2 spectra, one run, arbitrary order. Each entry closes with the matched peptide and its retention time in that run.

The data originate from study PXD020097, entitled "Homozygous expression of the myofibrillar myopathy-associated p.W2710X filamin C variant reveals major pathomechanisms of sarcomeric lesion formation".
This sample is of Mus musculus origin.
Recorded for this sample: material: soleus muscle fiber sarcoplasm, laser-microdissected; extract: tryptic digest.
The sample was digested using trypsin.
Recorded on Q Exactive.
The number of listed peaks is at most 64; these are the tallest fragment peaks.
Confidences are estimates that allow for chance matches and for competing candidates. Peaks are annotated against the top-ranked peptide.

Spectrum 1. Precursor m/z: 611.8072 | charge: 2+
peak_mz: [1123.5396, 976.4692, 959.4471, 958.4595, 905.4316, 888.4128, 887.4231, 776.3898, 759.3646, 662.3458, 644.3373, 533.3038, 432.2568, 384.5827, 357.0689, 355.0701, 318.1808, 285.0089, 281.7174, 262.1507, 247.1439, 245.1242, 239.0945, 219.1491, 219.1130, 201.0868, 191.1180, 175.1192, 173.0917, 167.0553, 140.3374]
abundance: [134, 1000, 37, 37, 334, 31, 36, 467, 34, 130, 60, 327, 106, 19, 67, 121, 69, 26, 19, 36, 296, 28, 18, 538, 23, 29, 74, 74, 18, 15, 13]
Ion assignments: 173.09 = int. AE-CO, 175.12 = y1, 191.12 = int. FA-CO, 201.09 = int. AE, 219.11 = int. FA, 219.15 = a2, 245.12 = y2-NH3, 247.14 = b2, 262.15 = y2, 318.18 = b3, 432.26 = y4, 533.30 = y5, 644.34 = y6-H2O, 662.35 = y6, 759.36 = y7-NH3, 776.39 = y7, 887.42 = y8-H2O, 888.41 = y8-NH3, 905.43 = y8, 958.46 = y9-H2O, 959.45 = y9-NH3, 976.47 = y9, 1123.54 = y10
Match: VFAENETGLSR (99%)
Retention time: 38.1 min

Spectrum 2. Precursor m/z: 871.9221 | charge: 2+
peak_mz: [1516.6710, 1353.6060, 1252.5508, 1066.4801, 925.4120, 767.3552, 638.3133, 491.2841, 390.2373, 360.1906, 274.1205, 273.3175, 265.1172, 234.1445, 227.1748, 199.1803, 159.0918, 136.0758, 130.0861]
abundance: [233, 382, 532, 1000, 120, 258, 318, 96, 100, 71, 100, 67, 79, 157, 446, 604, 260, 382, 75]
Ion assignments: 130.09 = y1-NH3, 136.08 = imm(Y), 159.09 = imm(W), 199.18 = a2, 227.17 = b2, 234.14 = y2, 265.12 = int. YT, 390.24 = b3, 491.28 = b4, 638.31 = y5, 767.36 = y6, 1066.48 = y9, 1252.55 = y10, 1353.61 = y11, 1516.67 = y12
Match: LIYTWGNQEFEQSK (99%)
Retention time: 63.5 min